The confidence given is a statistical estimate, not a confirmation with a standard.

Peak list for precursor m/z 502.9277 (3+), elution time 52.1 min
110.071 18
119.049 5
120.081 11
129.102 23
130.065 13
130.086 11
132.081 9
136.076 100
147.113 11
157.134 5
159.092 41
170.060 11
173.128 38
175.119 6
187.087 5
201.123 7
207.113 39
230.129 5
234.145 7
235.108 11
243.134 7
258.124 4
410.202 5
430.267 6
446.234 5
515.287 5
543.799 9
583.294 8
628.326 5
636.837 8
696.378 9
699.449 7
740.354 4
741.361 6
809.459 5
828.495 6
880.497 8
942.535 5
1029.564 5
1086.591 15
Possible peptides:
#1 YAWGSNELRPVSK (confidence 99%)
PTMs: none
Cleavages seen: 9 of 12
Source protein: alpha-1,2-Mannosidase (man1a1, A0A8C4EBJ8)
Measured neutral mass: 1505.761 Da
Order not fixed by the main ion series: Y1-A2, L8-R9, P10-V11
Marked peaks:
y1-H2O	129.102
y1-NH3	130.086
immonium Y	136.076
y1	147.113
immonium W	159.092
a2	207.113
internal-AW-CO	230.129
y2	234.145
b2	235.108
internal-EL	243.134
internal-AW	258.124
y4	430.267
y9++	515.287
y10++	543.799
y11++	636.837
y6	699.449
y7	828.495
y8	942.535
y9	1029.564
y10	1086.591

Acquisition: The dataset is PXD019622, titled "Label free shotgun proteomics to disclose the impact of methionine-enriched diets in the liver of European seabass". Taxonomy: Dicentrarchus labrax. The sample: material: liver; time: 85 days of feeding. For digestion, trypsin was used. Run on Q Exactive.